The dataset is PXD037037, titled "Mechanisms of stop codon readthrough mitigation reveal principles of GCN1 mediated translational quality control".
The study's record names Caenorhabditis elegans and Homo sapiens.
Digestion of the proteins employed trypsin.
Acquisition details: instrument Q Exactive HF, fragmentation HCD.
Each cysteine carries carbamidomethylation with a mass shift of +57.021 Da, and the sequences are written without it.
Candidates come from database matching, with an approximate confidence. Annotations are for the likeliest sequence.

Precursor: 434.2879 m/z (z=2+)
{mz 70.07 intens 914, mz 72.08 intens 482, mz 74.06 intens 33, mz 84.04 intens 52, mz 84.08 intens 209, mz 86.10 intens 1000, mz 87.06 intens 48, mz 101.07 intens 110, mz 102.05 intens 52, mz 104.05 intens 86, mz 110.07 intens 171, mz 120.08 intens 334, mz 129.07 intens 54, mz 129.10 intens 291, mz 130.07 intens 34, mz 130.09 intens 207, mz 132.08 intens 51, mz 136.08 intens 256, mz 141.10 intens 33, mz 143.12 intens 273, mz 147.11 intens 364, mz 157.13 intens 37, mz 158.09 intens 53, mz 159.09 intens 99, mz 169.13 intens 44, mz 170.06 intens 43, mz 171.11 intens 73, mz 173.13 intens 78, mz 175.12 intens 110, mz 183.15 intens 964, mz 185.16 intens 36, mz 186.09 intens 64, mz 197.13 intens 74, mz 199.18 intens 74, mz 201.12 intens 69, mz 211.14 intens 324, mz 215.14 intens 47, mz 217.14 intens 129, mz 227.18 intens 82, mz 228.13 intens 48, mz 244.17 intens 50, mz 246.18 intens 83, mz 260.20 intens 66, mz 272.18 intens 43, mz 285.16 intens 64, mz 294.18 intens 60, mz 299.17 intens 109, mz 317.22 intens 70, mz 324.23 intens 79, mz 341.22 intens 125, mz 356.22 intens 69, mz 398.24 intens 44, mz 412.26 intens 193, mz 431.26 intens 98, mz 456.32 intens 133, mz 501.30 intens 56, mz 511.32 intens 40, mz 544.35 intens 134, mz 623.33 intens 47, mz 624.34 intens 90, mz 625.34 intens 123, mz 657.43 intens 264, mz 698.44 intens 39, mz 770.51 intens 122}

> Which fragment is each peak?
147.11 [y1+], 246.18 [y2+], 317.22 [y3+], 431.26 [y4+], 544.35 [y5+], 657.43 [y6+], 770.51 [y7+], 211.14 [b2+], 324.23 [b3+], 129.10 [y1-H2O+], 130.09 [y1-NH3+], 183.15 [a2+], 143.12 [internal AV-CO], 158.09 [internal NA-CO], 171.11 [internal AV], 186.09 [internal NA], 199.18 [internal II-CO], 227.18 [internal II], 228.13 [internal IN], 285.16 [internal NAV], 299.17 [internal INA], 341.22 [internal IIN], 398.24 [internal INAV], 412.26 [internal IINA], 70.07 [immonium P], 72.08 [immonium V], 84.08 [immonium K-NH3], 86.10 [immonium L/I], 87.06 [immonium N]

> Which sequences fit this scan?
PIIINAVK (99%)

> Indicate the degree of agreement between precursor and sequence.
The computed m/z is 434.2867; the error is therefore +2.7 ppm.

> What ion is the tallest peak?
You are looking at immonium L/I at m/z 86.10, which corresponds to the immonium ion of leucine or isoleucine.

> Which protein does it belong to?
Arrestin C-terminal-like domain-containing protein (arrd-25, Q17624, Caenorhabditis elegans), residues 40 to 47.